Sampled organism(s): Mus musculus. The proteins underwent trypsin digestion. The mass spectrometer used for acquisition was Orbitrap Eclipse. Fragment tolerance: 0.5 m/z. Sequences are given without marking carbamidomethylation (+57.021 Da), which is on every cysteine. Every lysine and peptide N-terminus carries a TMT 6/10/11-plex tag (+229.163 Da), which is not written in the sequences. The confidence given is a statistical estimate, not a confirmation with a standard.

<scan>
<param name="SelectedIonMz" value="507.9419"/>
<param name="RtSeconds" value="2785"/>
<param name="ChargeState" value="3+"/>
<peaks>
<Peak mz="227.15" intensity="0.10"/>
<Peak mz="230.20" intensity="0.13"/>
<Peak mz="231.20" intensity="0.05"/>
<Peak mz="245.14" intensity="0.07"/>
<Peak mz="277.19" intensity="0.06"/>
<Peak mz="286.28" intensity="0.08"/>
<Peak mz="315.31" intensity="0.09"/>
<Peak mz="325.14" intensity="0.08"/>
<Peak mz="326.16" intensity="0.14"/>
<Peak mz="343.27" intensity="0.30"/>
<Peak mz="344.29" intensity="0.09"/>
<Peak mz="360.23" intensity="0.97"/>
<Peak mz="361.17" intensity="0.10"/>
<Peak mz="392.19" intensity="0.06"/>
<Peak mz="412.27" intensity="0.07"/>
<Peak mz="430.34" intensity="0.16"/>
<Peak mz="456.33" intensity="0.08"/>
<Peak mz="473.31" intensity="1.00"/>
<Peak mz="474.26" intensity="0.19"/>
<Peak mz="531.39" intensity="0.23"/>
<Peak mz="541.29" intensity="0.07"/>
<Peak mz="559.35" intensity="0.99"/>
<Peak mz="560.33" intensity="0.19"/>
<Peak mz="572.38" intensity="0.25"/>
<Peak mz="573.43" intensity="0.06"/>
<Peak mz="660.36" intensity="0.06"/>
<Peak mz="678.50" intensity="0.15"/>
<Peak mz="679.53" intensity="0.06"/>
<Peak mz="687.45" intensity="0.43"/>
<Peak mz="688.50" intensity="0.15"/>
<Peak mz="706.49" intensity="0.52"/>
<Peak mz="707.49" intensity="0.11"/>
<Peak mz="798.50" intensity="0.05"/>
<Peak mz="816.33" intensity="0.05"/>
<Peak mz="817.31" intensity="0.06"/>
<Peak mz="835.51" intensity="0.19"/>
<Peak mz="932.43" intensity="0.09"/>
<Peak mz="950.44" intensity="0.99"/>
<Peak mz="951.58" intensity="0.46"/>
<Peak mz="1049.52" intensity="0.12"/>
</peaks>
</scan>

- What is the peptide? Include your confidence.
  ISEFEDVIGQR (prob. 0.99)

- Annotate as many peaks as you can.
  315.31 → a1
343.27 → b1
360.23 → y3
361.17 → y3+i
412.27 → b2-H2O
430.34 → b2
456.33 → y4-NH3
473.31 → y4
474.26 → y4+i
531.39 → a3
541.29 → b3-H2O
559.35 → b3
560.33 → b3+i
572.38 → y5
573.43 → y5+i
678.50 → a4
687.45 → y6
688.50 → y6+i
706.49 → b4
707.49 → b4+i
798.50 → y7-H2O
816.33 → y7
835.51 → b5
932.43 → b6-H2O
950.44 → b6
951.58 → b6+i
1049.52 → b7

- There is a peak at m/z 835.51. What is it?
  The peak at m/z 835.51 is b5: the first 5 residues (ISEFE), charge 1+.

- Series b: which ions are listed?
  b1, b2, b3, b4, b5, b6 and b7.

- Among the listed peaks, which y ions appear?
  y3, y4, y5, y6 and y7.

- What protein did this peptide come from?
  Meprin A subunit beta (Mep1b, Q61847), residues 229 to 239.